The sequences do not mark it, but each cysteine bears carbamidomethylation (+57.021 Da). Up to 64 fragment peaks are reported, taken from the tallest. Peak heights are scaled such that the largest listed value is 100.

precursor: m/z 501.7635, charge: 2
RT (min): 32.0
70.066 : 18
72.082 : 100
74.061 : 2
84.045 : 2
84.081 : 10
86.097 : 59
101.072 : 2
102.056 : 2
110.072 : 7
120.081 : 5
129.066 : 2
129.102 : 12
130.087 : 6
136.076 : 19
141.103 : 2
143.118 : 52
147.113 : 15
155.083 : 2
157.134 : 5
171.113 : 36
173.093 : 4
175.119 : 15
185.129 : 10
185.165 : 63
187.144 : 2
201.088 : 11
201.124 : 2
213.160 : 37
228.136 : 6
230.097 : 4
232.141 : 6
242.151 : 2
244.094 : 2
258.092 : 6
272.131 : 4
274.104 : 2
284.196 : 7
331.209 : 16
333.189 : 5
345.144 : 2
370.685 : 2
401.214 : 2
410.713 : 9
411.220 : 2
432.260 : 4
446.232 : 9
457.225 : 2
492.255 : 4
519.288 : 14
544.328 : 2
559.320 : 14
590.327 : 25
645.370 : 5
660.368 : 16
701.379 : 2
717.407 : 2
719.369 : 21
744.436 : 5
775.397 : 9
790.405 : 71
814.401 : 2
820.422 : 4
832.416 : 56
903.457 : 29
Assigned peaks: y1 at 175.119; y2 at 232.141; y3 at 331.209; y4 at 446.232; y5 at 559.320; y6 at 660.368; y7 at 775.397; y8 at 832.416; y9 at 903.457; b2 at 171.113; b3 at 228.136; y8-H2O at 814.401; a2 at 143.118; internal-AG-CO at 101.072; internal-AG at 129.066; internal-AGD at 244.094; internal-GDT at 274.104; imm V at 72.082; imm T at 74.061; imm L/I at 86.097
Ranked matches:
1. VAGDTIDVGR	secure, 99%
Calculated mass: 1001.5142 Da
Mass error: -1.7 ppm
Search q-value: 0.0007
Protein: Glyceraldehyde-3-phosphate dehydrogenase (LMG27198_00250, A0A9W6GPD3)
Order not fixed by the main ion series: none

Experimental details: Species: Methylocystis hydrogenophila. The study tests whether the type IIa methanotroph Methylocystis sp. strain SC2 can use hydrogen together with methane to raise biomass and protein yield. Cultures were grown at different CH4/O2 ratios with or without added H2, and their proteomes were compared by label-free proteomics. Sample conditions: strain: SC2; material: cells. The protein sample was treated with trypsin for digestion. These spectra were measured on Q Exactive.